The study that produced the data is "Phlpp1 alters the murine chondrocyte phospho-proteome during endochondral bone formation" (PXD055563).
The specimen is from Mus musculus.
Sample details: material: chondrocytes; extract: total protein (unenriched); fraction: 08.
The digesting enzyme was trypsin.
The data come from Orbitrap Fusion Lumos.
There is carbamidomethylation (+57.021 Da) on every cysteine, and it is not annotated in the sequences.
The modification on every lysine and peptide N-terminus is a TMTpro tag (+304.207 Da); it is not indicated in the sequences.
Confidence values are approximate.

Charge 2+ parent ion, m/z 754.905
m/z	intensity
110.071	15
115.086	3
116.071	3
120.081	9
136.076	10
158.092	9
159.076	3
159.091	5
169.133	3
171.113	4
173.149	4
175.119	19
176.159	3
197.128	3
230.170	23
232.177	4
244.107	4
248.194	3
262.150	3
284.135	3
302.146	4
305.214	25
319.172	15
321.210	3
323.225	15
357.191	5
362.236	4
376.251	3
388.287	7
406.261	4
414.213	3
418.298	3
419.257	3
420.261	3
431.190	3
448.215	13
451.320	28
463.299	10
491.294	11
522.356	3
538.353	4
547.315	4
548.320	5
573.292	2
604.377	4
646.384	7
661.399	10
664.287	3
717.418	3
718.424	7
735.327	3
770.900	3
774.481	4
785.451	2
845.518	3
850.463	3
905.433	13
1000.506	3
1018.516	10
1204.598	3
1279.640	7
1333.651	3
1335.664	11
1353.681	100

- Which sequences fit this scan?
  WIGLASEEGSR
Confidence in the match: confident

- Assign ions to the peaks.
  175.119  y1
262.150  y2
319.172  y3
448.215  y4
664.287  y6
735.327  y7
905.433  y9
1018.516  y10
491.294  b1
604.377  b2
661.399  b3
774.481  b4
845.518  b5
158.092  y1-NH3
302.146  y3-NH3
431.190  y4-NH3
1000.506  y10-H2O
463.299  a1
159.091  W immonium
305.214  tag ion

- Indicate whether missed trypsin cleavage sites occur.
  Zero.

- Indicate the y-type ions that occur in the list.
  y1, y2, y3, y4, y6, y7, y9 and y10.

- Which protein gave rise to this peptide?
  C-type mannose receptor 2 (Mrc2, Q64449), residues 1183 to 1193.

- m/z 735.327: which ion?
  For m/z 735.327, the assignment is y7: the last 7 residues (ASEEGSR), charge 1+.